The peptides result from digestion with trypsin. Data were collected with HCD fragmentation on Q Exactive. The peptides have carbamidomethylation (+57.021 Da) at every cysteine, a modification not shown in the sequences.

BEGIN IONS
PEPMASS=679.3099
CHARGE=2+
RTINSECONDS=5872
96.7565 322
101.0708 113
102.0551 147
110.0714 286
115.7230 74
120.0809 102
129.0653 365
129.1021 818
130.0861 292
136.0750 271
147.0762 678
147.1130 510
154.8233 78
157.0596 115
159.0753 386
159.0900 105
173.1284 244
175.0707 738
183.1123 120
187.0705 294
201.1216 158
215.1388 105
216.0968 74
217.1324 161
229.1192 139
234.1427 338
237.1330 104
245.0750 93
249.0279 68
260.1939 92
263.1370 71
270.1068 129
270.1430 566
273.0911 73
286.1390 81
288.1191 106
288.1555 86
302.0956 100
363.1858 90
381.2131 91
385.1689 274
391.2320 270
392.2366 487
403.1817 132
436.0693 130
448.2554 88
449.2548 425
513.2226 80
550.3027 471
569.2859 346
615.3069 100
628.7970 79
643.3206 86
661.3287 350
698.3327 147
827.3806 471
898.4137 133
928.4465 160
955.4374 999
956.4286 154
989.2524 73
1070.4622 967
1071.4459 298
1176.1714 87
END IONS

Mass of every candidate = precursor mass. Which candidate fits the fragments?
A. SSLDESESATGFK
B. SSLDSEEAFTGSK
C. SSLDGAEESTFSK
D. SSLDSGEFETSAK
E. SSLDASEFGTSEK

Final answer: C, SSLDGAEESTFSK. b and y ions that find a matching peak: 6 for A, 7 for B, 12 for C, 6 for D and 7 for E.

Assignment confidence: confident, 99%
Identified fragments: 101.0708 (GA-CO internal) | 102.0551 (imm E) | 120.0809 (imm F) | 129.0653 (GA internal) | 129.1021 (y1-H2O) | 130.0861 (y1-NH3) | 147.0762 (a2) | 147.1130 (y1) | 157.0596 (b2-H2O) | 173.1284 (SL-CO internal) | 175.0707 (b2) | 183.1123 (SL-H2O internal) | 201.1216 (SL internal) | 229.1192 (LD internal) | 234.1427 (y2) | 270.1430 (b3-H2O) | 286.1390 (LDG internal) | 288.1555 (b3) | 381.2131 (y3) | 385.1689 (b4-H2O) | 403.1817 (b4) | 513.2226 (b6-H2O) | 569.2859 (y5) | 698.3327 (y6) | 827.3806 (y7) | 898.4137 (y8) | 955.4374 (y9) | 1070.4622 (y10)